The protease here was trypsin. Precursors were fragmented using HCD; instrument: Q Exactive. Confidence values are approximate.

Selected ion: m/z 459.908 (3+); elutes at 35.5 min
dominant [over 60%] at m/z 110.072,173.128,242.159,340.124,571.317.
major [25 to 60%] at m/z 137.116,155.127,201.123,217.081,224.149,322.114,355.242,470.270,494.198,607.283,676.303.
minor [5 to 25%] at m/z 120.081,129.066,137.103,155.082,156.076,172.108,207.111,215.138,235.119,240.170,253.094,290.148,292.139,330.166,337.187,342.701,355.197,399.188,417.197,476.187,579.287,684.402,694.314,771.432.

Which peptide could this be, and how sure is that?
SDHPGISITDLSK[Label:13C(6)15N(2)]
Estimated probability: 0.99
Not ruled out: nothing close

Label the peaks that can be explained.
110.072: imm. H | 137.116: y1-H2O | 155.082: internal-PG | 155.127: y1 | 173.128: internal-IS-CO | 201.123: internal-IS | 215.138: internal-IT | 217.081: internal-TD | 224.149: y2-H2O | 235.119: internal-HP | 242.159: y2 | 253.094: internal-DH | 292.139: internal-HPG | 322.114: b3-H2O | 330.166: internal-ITD | 340.124: b3 | 342.701: y6²⁺ | 355.197: internal-PGIS | 355.242: y3 | 417.197: internal-SITD | 470.270: y4 | 476.187: b5-H2O | 494.198: b5 | 571.317: y5 | 579.287: a6 | 607.283: b6 | 676.303: b7-H2O | 684.402: y6 | 694.314: b7 | 771.432: y7

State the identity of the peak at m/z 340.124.
That peak, m/z 340.124, is b3: the first 3 residues (SDH), charge 1+.